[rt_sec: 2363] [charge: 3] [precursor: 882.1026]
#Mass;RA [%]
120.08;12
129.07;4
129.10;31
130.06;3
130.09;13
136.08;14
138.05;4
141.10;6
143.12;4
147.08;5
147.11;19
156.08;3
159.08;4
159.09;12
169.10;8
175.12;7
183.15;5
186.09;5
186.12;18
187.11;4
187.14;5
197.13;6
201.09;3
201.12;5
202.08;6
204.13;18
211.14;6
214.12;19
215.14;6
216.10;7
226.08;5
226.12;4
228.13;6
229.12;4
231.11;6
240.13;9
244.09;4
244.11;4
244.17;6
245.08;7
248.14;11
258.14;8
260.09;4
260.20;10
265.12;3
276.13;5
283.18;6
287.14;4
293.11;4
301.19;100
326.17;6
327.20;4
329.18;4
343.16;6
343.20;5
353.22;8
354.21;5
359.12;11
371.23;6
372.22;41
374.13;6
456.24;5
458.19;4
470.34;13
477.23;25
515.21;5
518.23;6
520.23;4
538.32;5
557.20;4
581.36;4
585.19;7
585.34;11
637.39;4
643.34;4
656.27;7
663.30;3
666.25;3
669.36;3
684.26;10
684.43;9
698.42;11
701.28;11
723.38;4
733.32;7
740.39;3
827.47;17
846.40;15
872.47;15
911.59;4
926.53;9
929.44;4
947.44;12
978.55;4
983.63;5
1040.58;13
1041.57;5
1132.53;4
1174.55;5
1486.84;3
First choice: KEEMSQLTGQNSGDVNVEINVAPGK [99%]
Theoretical neutral mass: 2643.2810 Da
Precursor error: +1.9 ppm
Explained intensity: 49%
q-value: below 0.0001
Protein: Keratin, type I cytoskeletal 9 (KRT9, P35527)
Location: 293-317
Measured neutral mass: 2643.286 Da
Annotated peaks:
  301.19 y3
  372.22 y4
  129.10 y1-H2O
  147.11 y1
  204.13 y2
  186.12 y2-H2O
  827.47 y8
  846.40 b7
  130.09 y1-NH3
  1040.58 y10
  947.44 b8
  585.34 y6
  698.42 y7
  926.53 y9
  240.13 b2-H2O
  258.14 b2
  733.32 b6
  374.13 internal NSGD
  518.23 b4
  343.16 internal NVE
  283.18 y3-H2O
  354.21 y4-H2O
  456.24 internal NVEI
  343.20 internal QLT
  260.09 internal SGD
  929.44 b8-H2O
  329.18 internal SQL
  1132.53 b10
  287.14 internal TGQ
  226.12 internal APG
  327.20 internal INV
  187.11 y2-NH3

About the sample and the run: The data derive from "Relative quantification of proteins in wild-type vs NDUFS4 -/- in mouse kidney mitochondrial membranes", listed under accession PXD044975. Taxonomy: Mus musculus. The sample: material: kidney mitochondrial membranes; genotype: Ndufs4 knockout (-/-); health: Leigh syndrome model; time: age 4-5 weeks. Protease used: trypsin. These are HCD spectra acquired on Q Exactive HF.